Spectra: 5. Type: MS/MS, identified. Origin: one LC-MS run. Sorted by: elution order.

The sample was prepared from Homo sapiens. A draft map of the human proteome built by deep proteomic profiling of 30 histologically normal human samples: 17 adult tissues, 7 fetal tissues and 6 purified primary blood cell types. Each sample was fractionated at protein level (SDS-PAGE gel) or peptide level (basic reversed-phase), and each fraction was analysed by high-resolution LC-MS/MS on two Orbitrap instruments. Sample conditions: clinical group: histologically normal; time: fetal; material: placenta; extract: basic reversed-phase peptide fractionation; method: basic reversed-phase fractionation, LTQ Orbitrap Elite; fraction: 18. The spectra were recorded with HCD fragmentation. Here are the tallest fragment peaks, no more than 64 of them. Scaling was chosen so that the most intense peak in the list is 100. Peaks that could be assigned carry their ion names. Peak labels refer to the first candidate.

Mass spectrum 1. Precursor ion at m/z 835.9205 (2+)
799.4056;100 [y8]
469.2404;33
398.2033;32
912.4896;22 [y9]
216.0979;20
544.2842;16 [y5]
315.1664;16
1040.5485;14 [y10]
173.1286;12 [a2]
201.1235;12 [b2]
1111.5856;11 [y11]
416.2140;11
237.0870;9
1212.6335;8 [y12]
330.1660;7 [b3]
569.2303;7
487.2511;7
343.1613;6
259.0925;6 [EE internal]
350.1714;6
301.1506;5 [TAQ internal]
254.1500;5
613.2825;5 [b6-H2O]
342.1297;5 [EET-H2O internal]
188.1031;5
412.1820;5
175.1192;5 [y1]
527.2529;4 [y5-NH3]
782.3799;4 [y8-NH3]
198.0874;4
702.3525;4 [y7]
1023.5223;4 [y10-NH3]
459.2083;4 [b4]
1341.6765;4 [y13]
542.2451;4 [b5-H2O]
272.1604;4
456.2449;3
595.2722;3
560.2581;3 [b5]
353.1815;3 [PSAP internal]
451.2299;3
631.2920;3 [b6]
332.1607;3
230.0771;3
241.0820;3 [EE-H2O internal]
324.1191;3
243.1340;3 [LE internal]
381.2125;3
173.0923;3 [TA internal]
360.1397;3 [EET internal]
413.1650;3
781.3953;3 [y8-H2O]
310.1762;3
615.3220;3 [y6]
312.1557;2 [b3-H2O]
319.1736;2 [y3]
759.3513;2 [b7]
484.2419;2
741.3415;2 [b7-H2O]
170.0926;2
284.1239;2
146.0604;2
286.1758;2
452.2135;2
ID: SLEETAQLPSAPQGSR
Certainty: very high, 99%
PTMs: none
Precursor error: -0.4 ppm
Explained intensity: 58%
Bond coverage: 12 of 15
Observed mass: 1669.826 Da

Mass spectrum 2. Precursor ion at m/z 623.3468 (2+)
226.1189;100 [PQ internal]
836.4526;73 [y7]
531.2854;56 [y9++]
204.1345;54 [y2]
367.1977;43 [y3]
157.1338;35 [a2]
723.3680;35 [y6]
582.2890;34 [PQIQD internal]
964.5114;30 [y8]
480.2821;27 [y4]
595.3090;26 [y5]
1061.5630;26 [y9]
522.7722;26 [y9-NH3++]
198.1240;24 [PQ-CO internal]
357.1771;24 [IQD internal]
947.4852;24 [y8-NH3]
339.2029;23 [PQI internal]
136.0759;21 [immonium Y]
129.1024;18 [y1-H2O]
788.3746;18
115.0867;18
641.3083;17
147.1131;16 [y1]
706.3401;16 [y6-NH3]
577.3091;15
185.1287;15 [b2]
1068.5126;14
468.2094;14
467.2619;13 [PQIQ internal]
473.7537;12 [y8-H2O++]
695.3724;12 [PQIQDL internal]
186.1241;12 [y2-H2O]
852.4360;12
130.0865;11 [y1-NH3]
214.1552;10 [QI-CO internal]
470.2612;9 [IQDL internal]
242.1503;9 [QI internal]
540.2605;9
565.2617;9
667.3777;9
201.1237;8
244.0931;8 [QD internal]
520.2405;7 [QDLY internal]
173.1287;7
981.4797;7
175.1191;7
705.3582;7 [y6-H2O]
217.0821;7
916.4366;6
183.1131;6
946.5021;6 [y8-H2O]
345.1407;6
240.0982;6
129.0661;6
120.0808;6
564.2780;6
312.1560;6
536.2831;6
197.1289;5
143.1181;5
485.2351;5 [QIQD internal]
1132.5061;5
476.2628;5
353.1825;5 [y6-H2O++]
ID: LAPQIQDLYGK
Certainty: very high, 99%
PTMs: none
Precursor error: +2.1 ppm
Explained intensity: 78%
Bond coverage: 9 of 10
Observed mass: 1244.679 Da

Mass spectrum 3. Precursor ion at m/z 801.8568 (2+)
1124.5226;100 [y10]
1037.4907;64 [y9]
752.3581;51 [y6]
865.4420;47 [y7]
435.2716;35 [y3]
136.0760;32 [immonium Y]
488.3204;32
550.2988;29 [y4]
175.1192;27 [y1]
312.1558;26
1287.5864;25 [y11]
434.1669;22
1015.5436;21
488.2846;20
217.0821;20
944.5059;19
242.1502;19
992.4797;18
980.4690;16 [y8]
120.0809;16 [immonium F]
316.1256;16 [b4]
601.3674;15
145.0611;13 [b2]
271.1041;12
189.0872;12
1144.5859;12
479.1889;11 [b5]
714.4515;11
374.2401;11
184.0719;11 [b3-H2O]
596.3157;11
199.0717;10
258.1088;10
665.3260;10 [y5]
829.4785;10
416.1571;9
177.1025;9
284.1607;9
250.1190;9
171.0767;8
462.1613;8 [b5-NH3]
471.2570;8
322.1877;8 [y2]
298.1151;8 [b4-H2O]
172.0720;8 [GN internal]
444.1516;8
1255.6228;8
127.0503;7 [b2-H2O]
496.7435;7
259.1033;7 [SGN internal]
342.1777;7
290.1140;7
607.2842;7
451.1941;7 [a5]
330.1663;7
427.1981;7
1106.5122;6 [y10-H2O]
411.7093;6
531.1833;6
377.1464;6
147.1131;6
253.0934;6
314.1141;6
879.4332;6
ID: GSGNYSGDISDDLFR
Certainty: very high, 99%
PTMs: none
Precursor error: +2.0 ppm
Explained intensity: 55%
Bond coverage: 12 of 14
Observed mass: 1601.699 Da

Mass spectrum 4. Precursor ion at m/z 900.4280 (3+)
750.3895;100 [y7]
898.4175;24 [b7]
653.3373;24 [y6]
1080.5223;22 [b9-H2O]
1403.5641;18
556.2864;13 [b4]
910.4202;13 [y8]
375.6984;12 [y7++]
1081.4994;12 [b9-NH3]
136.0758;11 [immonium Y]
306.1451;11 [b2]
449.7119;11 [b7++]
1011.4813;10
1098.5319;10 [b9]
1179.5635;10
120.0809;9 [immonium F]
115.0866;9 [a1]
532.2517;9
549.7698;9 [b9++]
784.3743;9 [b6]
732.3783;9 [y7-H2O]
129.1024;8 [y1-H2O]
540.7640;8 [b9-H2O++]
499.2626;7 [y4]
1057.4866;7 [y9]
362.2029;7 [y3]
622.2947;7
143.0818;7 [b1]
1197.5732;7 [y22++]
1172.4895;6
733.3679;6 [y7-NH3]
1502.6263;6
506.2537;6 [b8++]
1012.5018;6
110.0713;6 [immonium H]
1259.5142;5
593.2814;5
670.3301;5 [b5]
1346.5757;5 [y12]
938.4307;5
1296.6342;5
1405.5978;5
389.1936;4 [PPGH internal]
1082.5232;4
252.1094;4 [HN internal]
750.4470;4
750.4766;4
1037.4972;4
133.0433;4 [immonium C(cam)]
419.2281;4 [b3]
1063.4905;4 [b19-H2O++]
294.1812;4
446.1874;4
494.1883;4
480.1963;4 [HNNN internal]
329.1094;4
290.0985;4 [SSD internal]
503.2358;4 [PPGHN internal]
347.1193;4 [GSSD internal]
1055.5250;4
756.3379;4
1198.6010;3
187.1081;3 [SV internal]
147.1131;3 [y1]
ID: (carb)-VYLHNNNISVVGSSDFC(cam)PPGHNTK
Certainty: very high, 99%
PTMs: carbamylation on the N-terminus and carbamidomethylation on C17
Precursor error: +2.4 ppm
Explained intensity: 76%
Bond coverage: 17 of 23
Observed mass: 2698.262 Da

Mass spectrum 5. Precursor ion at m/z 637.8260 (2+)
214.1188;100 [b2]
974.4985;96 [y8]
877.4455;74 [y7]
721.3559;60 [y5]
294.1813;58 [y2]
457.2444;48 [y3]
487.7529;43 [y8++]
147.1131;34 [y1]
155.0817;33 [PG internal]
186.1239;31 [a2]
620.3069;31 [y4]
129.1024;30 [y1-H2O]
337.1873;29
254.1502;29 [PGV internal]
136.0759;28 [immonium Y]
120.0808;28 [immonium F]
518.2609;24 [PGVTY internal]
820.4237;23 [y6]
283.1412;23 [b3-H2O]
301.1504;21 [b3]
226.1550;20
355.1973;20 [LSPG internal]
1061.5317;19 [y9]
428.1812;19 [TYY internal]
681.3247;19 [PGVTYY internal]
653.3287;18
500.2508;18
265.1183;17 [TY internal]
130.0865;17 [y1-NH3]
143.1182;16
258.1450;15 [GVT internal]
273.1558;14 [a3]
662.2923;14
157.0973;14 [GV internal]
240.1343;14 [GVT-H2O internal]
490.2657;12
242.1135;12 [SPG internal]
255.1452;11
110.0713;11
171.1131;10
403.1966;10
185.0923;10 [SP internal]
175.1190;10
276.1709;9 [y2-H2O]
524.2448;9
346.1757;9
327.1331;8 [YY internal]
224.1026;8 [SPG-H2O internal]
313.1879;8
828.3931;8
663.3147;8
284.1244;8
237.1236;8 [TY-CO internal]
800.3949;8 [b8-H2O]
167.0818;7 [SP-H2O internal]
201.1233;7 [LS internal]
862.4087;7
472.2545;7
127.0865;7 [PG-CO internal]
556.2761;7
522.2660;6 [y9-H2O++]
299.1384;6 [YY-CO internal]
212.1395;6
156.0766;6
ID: (carb)-GLSPGVTYYFK
Certainty: very high, 99%
PTMs: carbamylation on the N-terminus
Precursor error: +2.5 ppm
Explained intensity: 81%
Bond coverage: 9 of 10
Observed mass: 1273.637 Da